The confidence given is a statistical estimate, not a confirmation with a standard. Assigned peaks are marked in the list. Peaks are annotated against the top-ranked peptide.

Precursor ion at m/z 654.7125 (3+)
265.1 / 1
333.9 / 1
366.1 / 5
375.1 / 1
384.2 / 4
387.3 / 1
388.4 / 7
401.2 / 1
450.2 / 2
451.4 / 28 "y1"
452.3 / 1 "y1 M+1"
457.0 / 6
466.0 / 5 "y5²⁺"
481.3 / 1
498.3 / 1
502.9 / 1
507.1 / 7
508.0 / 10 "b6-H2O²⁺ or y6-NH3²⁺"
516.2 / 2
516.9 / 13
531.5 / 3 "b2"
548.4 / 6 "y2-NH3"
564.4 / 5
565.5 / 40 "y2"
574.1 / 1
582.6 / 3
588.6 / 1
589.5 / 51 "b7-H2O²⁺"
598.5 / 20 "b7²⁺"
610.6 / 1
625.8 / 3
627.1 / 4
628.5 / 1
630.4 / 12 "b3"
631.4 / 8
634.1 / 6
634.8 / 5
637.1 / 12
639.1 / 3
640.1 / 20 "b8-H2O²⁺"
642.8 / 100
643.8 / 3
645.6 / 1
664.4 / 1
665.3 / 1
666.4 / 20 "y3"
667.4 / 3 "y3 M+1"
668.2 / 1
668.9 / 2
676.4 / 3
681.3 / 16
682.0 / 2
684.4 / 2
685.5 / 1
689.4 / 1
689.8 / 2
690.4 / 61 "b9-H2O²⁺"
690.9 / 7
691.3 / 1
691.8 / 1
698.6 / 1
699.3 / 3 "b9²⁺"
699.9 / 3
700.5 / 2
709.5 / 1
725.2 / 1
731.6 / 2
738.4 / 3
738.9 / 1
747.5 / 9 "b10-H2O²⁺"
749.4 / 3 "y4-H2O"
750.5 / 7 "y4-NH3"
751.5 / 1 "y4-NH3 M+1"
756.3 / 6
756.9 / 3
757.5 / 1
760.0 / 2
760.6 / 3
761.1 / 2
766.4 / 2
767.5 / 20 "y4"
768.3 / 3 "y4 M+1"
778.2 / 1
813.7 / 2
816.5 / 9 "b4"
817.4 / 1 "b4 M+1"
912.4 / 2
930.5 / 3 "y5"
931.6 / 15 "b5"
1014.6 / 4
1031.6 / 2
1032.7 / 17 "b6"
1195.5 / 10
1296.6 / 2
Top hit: (tmtpro)-LIVWDTYTTNK(tmtpro) (confidence 99%)
Modifications: a TMTpro tag on the N-terminus and a TMTpro tag on K11
Molecular formula: C79[13C]14H146N16[15N]4O25
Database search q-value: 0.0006
Organism: Mus musculus
Order taken from the database: L1-I2

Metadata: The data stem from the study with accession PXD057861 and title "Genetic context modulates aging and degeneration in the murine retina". Taxonomy: Mus musculus. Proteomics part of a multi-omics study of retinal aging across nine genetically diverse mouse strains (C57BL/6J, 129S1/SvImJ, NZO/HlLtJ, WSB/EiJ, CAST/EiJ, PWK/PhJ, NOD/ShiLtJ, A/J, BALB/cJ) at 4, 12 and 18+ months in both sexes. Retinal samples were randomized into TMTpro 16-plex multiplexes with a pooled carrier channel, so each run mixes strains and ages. Recorded for this sample: material: retina; mixed conditions: nine mouse strains at 4, 12 and 18 months, both sexes, plus pooled carrier channel. The protein sample was treated with trypsin for digestion. Note that the data were acquired on Orbitrap Eclipse with CID fragmentation. Low-resolution MS/MS; allow 0.5 m/z on fragment masses.